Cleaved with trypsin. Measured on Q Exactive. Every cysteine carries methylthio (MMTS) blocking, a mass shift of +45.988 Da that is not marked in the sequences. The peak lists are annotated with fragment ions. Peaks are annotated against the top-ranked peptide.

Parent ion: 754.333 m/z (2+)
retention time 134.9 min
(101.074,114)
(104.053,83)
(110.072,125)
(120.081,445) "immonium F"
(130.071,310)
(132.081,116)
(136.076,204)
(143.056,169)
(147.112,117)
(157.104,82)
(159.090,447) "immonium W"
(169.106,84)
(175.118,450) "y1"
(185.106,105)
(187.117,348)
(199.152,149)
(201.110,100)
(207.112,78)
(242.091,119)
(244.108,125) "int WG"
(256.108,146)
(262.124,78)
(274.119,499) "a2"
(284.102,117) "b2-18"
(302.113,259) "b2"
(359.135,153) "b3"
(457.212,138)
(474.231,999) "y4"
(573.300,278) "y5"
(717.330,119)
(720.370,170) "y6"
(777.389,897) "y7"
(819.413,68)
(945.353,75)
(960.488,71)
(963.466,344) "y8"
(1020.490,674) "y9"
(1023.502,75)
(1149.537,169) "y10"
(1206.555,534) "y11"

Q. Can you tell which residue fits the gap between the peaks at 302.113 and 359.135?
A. Difference 57.022, in line with glycine (G) (residue mass 57.021).

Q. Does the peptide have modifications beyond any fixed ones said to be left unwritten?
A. Yes, the peptide carries deamidation on N1.

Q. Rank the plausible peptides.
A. N(deam)WGEGWGFVPSDR - very strong, 98%

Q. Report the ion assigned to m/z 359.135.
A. The identity of the m/z 359.135 peak is b3: the first 3 residues (NWG), charge 1+.

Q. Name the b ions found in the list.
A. b2 and b3.

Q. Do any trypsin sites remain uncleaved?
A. Count: 0.

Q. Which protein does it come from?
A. Alpha-amylase (Q6JG52), residues 294 to 306 (other genes whose proteins hold it: 3).